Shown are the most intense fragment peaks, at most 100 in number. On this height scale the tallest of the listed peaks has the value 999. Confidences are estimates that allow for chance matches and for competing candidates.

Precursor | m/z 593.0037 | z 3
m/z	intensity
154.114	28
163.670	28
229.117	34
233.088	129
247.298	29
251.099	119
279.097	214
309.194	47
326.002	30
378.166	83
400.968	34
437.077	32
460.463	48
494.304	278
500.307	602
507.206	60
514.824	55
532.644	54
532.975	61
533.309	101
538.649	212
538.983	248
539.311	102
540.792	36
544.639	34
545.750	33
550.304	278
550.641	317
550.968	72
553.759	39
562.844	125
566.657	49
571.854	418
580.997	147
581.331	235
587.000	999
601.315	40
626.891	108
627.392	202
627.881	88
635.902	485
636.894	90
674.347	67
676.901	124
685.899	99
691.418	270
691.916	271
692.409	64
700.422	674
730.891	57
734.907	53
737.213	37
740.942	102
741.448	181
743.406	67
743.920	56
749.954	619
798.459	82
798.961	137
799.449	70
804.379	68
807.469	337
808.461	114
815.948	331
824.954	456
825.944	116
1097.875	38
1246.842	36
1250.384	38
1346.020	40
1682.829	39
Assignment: YDVEKNNSRIKLGLK [50%] or YDVEKNNSRIKLGIK [50%]
Precursor neutral mass: 1775.989 Da
Ion assignments (best match): parent-H2O(3+) = 587.000, y12(2+) = 700.422, y13(2+) = 749.954, y13(3+) = 500.307, y11(2+) = 635.902, y10(2+) = 571.854, y14(2+) = 807.469, b14(2+) = 815.948, y12-NH3(2+) = 691.916, y12-H2O(2+) = 691.418, y14(3+)+i = 538.983, b2 = 279.097, y14(3+) = 538.649, y11-NH3(2+) = 627.392, y13-NH3(2+) = 741.448, y14-NH3(2+) = 798.961, y10-H2O(2+) = 562.844, a2 = 251.099, y11-H2O(2+) = 626.891, y13-H2O(2+) = 740.942, b3 = 378.166, y14-H2O(2+) = 798.459, b11(2+) = 674.347, b4 = 507.206, b12(2+) = 730.891, b9(2+) = 553.759, internal VE = 229.117

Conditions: Source species: Homo sapiens. The study profiles HLA class I and class II (HLA-DR) ligandomes of primary acute myeloid leukemia tumor samples and two AML cell lines to look for endogenous neoantigens from recurrent shared mutations such as NPM1. Thirteen patient PBMC samples were each measured three times with complementary acquisition methods on an Orbitrap Elite, and the cell lines were measured on a Fusion Lumos. The sample: material: peripheral blood mononuclear cells; clinical group: acute myeloid leukemia; extract: HLA-bound peptides (immunoprecipitation). Keep in mind that nobody digested this sample with a protease before measuring it. Dissociation method: CID.